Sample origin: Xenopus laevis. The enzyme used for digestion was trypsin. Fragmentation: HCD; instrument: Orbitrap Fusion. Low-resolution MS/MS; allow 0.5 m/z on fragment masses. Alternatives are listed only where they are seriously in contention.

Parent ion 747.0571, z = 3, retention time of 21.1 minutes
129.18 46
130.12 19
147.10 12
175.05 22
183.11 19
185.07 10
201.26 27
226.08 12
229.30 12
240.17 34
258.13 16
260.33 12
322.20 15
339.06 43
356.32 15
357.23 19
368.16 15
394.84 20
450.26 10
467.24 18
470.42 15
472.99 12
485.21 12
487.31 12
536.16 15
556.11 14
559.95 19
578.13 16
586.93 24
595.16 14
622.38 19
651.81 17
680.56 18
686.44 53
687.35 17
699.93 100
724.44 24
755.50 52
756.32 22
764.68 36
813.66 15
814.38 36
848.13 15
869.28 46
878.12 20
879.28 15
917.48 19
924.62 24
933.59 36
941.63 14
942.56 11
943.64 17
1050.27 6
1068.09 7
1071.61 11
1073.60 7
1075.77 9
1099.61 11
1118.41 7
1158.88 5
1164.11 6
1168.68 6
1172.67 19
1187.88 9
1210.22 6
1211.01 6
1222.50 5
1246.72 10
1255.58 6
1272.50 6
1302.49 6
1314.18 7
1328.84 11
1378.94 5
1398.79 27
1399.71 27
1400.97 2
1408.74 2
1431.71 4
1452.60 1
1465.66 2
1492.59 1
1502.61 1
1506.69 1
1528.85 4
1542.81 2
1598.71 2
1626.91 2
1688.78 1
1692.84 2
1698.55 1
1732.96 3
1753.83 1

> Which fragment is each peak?
175.05 [y1] | 686.44 [y6] | 943.64 [y8] | 1071.61 [y9] | 536.16 [y9(2+)] | 1172.67 [y10] | 586.93 [y10(2+)] | 651.81 [y11(2+)] | 1398.79 [y12] | 699.93 [y12(2+)] | 764.68 [y13(2+)] | 1626.91 [y14] | 878.12 [y15(2+)] | 357.23 [b3] | 485.21 [b4] | 1168.68 [b10] | 755.50 [y13-18(2+)] | 467.24 [b4-18 or y12(3+)] | 814.38 [y7 or y14(2+)] | 687.35 [y6 isotope] | 1399.71 [y12 isotope]

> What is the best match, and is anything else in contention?
EVQQQVEPETQEKPLTTVR (very high)